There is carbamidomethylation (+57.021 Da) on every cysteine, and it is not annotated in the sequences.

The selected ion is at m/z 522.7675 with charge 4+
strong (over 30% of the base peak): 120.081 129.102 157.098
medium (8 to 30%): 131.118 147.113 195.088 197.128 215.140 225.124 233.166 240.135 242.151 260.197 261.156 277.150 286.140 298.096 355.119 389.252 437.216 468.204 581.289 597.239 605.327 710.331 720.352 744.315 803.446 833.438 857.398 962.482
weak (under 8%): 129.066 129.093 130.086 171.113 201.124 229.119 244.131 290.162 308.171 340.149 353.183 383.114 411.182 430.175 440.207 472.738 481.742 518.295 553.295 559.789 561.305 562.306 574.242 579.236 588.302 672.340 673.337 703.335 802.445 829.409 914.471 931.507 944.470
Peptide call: ICHGLEFLGVELDSEKNK
Confidence: 0.99
Elemental formula: C91H146N24O30S | Calculated mass: 2087.0357 Da | Matched intensity: 59% | Bonds covered: 14 of 17 | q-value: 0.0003 | Protein: Acetate kinase (ackA, Q73P66) | Protein's organism: Treponema denticola | Observed mass: 2087.041 Da
Explained peaks: 120.081 [imm F]; 129.102 [y(1)-H2O]; 130.086 [y(1)-NH3]; 147.113 [y(1)]; 244.131 [y(2)-NH3]; 261.156 [y(2)]; 286.140 [internal GVE]; 308.171 [internal HGL]; 355.119 [internal CHG]; 389.252 [y(3)]; 411.182 [b(3)]; 437.216 [internal HGLE]; 440.207 [a(4)]; 468.204 [b(4)]; 472.738 [y(8)-H2O++]; 481.742 [y(8)++]; 518.295 [y(4)]; 553.295 [a(5)]; 559.789 [y(10)++]; 581.289 [b(5)]; 588.302 [y(5)-NH3]; 605.327 [y(5)]; 710.331 [b(6)]; 720.352 [y(6)]; 829.409 [a(7)]; 833.438 [y(7)]; 857.398 [b(7)]; 944.470 [y(8)-H2O]; 962.482 [y(8)]

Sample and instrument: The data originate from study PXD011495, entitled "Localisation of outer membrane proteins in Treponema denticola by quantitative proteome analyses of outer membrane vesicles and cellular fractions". In terms of species, the sample is from Treponema denticola ATCC 35405. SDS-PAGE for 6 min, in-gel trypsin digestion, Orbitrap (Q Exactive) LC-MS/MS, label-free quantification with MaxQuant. Experimental condition: strain: ATCC 35405. Peptides were generated by digestion with trypsin. Instrument and fragmentation method: Q Exactive, HCD.